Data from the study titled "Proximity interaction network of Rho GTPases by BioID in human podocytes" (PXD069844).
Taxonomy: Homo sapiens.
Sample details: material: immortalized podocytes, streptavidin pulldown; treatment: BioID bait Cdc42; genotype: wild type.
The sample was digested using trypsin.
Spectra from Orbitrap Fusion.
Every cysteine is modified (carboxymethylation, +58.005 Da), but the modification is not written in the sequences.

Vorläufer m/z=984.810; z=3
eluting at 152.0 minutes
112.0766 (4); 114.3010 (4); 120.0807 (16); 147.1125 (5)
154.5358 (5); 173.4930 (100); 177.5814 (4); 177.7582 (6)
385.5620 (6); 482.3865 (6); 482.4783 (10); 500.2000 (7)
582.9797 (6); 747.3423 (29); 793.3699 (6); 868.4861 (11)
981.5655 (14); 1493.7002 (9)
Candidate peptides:
1. VPGITIATDIICGFPGETDQDFQETVK - 60%
2. something else - 40%
Measured neutral mass: 2951.408 Da
Fragment ions: 147.1125 -> y_1; 1493.7002 -> y_13; 747.3423 -> y_13++; 868.4861 -> b_9; 981.5655 -> b_10; 500.2000 -> int PGETD; 120.0807 -> imm(F)